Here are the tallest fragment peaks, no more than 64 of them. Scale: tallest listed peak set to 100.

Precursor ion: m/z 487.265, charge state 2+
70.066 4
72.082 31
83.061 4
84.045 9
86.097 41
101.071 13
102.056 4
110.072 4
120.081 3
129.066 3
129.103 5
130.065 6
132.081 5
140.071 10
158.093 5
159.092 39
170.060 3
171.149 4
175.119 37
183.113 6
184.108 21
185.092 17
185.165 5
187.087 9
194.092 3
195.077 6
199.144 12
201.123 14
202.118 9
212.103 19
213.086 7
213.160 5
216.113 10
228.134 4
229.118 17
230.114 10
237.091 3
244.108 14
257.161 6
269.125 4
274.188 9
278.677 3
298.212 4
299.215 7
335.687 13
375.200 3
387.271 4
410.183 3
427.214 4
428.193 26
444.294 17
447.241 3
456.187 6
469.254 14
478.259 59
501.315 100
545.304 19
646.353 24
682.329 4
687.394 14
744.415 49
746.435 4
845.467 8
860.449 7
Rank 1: QTGWGGLVR, probability 0.99
Elemental formula: C43H68N14O12 | Theoretical neutral mass: 972.5141 Da | Matched intensity: 66% | Bonds covered: 8 of 8 | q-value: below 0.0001 | Residues the ladder does not order: none
Peaks accounted for: 175.119 = y1, 274.188 = y2, 387.271 = y3, 444.294 = y4, 501.315 = y5, 687.394 = y6, 744.415 = y7, 845.467 = y8, 230.114 = b2, 158.093 = y1-NH3, 257.161 = y2-NH3, 335.687 = y6-NH3^2+, 212.103 = b2-H2O, 213.086 = b2-NH3, 269.125 = b3-H2O, 456.187 = b4-NH3, 682.329 = b7-H2O, 101.071 = a1, 202.118 = a2, 478.259 = prec-H2O^2+, 185.165 = LV-CO internal, 213.160 = LV internal, 216.113 = GW-CO internal, 228.134 = GGL internal, 244.108 = GW internal, 72.082 = immonium V, 84.045 = immonium Q-NH3, 86.097 = immonium L/I, 159.092 = immonium W
Further peaks fit a co-eluting peptide: LDVTGLAER [z=2] - 229.118 = b2, 375.200 = y3, 545.304 = y5, 646.353 = y6, 860.449 = y8

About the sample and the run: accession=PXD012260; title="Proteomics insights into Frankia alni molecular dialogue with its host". Sample origin: Frankia alni ACN14a. Conditions of this sample: strain: ACN14a. Digestion protease: trypsin. Run on Q Exactive.